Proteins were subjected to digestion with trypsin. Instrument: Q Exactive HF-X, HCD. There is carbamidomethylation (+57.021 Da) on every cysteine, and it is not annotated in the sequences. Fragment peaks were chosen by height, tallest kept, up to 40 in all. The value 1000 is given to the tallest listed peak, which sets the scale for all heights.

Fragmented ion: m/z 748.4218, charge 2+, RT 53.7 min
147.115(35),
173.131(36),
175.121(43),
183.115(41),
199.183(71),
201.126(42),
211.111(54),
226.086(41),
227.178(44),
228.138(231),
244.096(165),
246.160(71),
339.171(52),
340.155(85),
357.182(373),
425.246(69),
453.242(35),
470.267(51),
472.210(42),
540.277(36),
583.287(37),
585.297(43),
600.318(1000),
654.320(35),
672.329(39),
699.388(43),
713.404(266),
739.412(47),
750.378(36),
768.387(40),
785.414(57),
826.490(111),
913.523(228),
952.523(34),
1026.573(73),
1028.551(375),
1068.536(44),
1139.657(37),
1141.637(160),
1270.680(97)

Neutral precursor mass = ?
1494.829 Da, obtained as 2 × (m/z − 1.00728).

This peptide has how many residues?
Number of residues: 13.

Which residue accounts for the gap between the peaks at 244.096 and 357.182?
Spacing 113.086 -> leucine or isoleucine (L/I), residue mass 113.084.

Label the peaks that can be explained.
147.115 -> y1+; 699.388 -> y6+; 1026.573 -> y9+; 1139.657 -> y10+; 244.096 -> b2+; 357.182 -> b3+; 470.267 -> b4+; 585.297 -> b5+; 226.086 -> b2-H2O+; 339.171 -> b3-H2O+; 340.155 -> b3-NH3+; 453.242 -> b4-NH3+; 739.412 -> p-H2O++

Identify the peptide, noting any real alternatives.
ENLIDLVHNSTLK
Chance of being right: 99%
Likely interfering peptide: LNELDSLIPQEAR [z=2] - 175.121 -> y1+; 228.138 -> b2+; 246.160 -> y2+; 600.318 -> y5+; 672.329 -> b6+; 713.404 -> y6+; 785.414 -> b7+; 826.490 -> y7+; 913.523 -> y8+; 1028.551 -> y9+; 1141.637 -> y10+; 1270.680 -> y11+